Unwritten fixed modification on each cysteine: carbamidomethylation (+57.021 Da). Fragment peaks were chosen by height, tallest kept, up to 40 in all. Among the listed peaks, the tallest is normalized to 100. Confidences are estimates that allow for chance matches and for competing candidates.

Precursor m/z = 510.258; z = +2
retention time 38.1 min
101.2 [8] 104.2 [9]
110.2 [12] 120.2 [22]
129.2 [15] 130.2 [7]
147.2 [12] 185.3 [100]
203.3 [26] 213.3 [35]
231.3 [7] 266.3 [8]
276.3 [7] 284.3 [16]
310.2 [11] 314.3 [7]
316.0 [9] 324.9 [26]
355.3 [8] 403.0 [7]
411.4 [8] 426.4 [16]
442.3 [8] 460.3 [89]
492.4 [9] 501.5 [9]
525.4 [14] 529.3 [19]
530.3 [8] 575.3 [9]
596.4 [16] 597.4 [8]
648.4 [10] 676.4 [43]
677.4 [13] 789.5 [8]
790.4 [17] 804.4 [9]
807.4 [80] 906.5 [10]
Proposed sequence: LVMTDPSEK
Est. probability: 99%
Next best: none
Modified residues: none
Molecular formula: C43H74N10O16S
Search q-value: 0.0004
Precursor neutral mass: 1018.501 Da
Interpreted peaks:
104.2: immonium M
129.2: y1-H2O
147.2: y1
185.3: a2
213.3: b2
276.3: y2
442.3: y4-H2O
460.3: y4
501.5: precursor-H2O²⁺
575.3: y5
676.4: y6
677.4: y6 M+1
789.5: y7-H2O
790.4: y7-NH3
807.4: y7
906.5: y8

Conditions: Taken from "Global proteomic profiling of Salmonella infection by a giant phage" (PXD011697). Sample source (organism): Salmonella phage SPN3US. Conditions of this sample: material: cells; medium: M9CA medium with glucose. The peptides come from proteins digested with trypsin. The experiment used Orbitrap Fusion Lumos as its mass spectrometer. Fragment m/z values are accurate only to about 0.5.